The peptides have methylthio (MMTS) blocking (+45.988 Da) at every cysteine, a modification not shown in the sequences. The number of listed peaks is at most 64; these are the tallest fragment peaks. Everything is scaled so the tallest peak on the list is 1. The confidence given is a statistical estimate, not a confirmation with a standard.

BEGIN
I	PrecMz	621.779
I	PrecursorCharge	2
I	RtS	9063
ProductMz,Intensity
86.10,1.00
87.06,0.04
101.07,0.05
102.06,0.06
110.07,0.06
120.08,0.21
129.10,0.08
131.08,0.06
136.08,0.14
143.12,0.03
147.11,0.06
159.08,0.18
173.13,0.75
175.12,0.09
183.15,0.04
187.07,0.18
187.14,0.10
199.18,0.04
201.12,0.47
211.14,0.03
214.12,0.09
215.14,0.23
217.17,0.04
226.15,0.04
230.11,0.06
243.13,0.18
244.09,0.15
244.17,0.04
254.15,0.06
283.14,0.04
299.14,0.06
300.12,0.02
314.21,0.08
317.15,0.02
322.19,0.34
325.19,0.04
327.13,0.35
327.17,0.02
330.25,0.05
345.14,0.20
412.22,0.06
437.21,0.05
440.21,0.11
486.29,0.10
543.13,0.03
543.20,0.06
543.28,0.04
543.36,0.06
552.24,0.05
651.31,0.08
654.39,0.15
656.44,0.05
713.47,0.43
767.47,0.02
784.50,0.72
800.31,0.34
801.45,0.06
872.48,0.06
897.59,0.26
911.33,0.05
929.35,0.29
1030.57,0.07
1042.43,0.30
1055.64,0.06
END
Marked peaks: 86.10 imm. L/I, 102.06 imm. E, 120.08 imm. F, 173.13 a2, 175.12 y1, 201.12 b2, 215.14 internal IE-CO, 243.13 internal IE, 314.21 b3, 322.19 y2, 437.21 y3, 552.24 y4, 651.31 y5, 800.31 y6, 911.33 y7-H2O, 929.35 y7, 1042.43 y8
Interpretation: SIIECVDDFR
Confidence: 0.99
Other candidates: none
Theoretical neutral mass: 1241.5420 Da
Intensity explained: 49%
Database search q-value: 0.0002
From protein: SEC23-interacting protein (SEC23IP, Q9Y6Y8)
Protein positions: 463-472
Organism: Homo sapiens
Neutral mass: 1241.543 Da

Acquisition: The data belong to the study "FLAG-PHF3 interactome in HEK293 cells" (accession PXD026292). Sample species: Homo sapiens. The sample: strain: HEK293T; material: cells (anti-FLAG immunoprecipitate); treatment: empty vector control; time: 48 h after transfection; extract: glycine eluate, trypsin digest. Proteolytic enzyme: trypsin. These are HCD spectra acquired on Q Exactive.